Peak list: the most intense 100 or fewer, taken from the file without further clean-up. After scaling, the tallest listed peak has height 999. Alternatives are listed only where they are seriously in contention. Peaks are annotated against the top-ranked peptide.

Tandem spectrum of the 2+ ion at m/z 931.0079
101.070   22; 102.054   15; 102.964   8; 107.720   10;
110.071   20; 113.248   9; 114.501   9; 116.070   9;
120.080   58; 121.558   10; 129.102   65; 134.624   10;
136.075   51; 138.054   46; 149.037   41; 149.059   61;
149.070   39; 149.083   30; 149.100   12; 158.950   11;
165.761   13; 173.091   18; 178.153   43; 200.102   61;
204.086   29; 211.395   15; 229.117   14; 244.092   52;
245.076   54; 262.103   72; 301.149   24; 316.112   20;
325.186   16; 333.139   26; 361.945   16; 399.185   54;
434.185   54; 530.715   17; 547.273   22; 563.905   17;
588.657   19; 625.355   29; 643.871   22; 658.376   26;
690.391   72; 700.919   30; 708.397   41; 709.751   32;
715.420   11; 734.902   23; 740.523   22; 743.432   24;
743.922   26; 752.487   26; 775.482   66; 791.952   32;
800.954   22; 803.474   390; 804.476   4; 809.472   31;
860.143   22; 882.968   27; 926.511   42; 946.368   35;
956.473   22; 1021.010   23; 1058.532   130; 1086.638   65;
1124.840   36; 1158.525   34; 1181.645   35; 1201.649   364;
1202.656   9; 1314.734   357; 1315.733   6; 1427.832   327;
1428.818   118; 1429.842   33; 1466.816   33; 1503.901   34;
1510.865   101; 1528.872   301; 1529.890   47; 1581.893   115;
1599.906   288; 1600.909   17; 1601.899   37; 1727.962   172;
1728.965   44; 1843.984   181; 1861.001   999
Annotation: [(262.10, "y2"), (333.14, "y3"), (434.19, "y4"), (547.27, "y5"), (1058.53, "y10"), (690.39, "b5"), (803.47, "b6"), (1086.64, "b9"), (1201.65, "b10"), (1314.73, "b11"), (1427.83, "b12"), (1528.87, "b13"), (1599.91, "b14"), (1727.96, "b15"), (244.09, "y2-H2O"), (245.08, "y2-NH3"), (316.11, "y3-NH3"), (1510.87, "b13-H2O"), (1581.89, "b14-H2O"), (791.95, "b14-NH3 2+"), (775.48, "a6"), (1861.00, "p"), (173.09, "int. TA"), (200.10, "int. AQ"), (229.12, "int. DL"), (301.15, "int. TAQ"), (399.19, "int. PSVD"), (625.36, "int. PSVDLL"), (101.07, "Imm-Q"), (102.05, "Imm-E"), (136.08, "Imm-Y"), (804.48, "b6 iso1"), (1202.66, "b10 iso1"), (1315.73, "b11 iso1"), (1600.91, "b14 iso1"), (1728.97, "b15 iso1")]
Hits:
  KRELYIPSVDLLTAQD: 99%
Modifications: none
Elemental formula: C83H137N21O27
Monoisotopic mass: 1859.9993 Da
Error: +1.1 ppm
Share of listed intensity explained: 72%
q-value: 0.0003
Protein: Next to BRCA1 gene 1 protein (NBR1, A6QQS9)
Protein positions: 543-558
Taxon: Bos taurus
Order not fixed by the main ion series: K1-Y5, P7-V9

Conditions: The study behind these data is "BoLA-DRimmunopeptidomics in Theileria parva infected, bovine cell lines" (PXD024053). Organism: Bos taurus. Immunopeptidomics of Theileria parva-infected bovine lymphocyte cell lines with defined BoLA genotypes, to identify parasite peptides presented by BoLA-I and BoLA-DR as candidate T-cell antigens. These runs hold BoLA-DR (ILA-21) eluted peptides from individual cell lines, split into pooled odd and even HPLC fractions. The peptides under study were measured in the absence of a protease digestion step.